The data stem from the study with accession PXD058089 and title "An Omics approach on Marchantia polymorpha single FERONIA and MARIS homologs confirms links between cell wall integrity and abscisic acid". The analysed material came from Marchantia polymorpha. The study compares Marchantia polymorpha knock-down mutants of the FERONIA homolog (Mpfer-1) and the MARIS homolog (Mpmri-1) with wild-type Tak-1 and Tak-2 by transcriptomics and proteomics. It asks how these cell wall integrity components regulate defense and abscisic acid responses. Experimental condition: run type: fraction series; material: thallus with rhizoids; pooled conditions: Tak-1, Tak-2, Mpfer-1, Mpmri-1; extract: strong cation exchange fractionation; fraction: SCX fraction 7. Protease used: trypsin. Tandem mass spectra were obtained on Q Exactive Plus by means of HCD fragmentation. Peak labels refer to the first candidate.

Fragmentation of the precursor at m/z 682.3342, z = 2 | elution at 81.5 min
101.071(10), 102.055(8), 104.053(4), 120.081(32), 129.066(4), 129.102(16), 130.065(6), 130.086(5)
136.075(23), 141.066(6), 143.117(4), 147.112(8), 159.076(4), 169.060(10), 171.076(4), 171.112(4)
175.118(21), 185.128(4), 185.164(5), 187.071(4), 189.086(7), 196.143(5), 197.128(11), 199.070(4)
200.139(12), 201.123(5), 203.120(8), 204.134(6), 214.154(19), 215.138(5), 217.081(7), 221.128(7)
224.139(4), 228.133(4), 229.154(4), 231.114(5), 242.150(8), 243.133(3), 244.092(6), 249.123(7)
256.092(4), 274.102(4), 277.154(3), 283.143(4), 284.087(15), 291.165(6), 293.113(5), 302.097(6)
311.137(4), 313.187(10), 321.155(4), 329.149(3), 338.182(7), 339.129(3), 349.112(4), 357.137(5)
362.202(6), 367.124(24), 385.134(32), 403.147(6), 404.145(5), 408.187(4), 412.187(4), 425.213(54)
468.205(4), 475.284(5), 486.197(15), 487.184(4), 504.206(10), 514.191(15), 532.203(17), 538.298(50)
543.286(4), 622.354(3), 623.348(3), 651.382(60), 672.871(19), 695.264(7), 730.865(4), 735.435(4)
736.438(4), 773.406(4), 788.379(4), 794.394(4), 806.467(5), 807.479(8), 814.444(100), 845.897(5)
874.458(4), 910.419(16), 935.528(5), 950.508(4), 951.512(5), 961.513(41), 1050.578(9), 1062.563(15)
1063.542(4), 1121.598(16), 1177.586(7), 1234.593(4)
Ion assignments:
y1+ +R: 175.118
y2+ +Y: 338.182
y3+ +S: 425.213
y4+ +I: 538.298
y5+ +L: 651.382
y6+ +Y: 814.444
y7+ +F: 961.513
y8+ +T: 1062.563
y9+ +D: 1177.586
b2+ +EG: 187.071
b3+ +D: 302.097
b4+ +T: 403.147
y2-NH3+: 321.155
y3-NH3+: 408.187
b2-H2O+: 169.060
b3-H2O+: 284.087
b4-H2O+: 385.134
b5-H2O+: 532.203
b6-H2O+: 695.264
a1+: 102.055
a2+: 159.076
a3+: 274.102
internal DT-CO: 189.086
internal DT-H2O: 199.070
internal IS: 201.123
internal DT: 217.081
internal TF-CO: 221.128
internal TF-H2O: 231.114
internal TF: 249.123
internal YL: 277.154
internal FY-CO: 283.143
internal FY: 311.137
internal TFY: 412.187
F immonium: 120.081
Y immonium: 136.075
Putative peptide: EGDTFYLISYR
Confidence: 90%
Modified residues: none
Theoretical neutral mass: 1362.6456 Da
Protein's organism: Marchantia polymorpha
Another precursor seems to contribute: QLADGAALFLASGK [z=2] - y1+ 147.112, y2+ 204.134, b2+ 242.150, y3+ 291.165, b3+ 313.187, y4+ 362.202, y5+ 475.284, y6+ 622.354, y7+ 735.435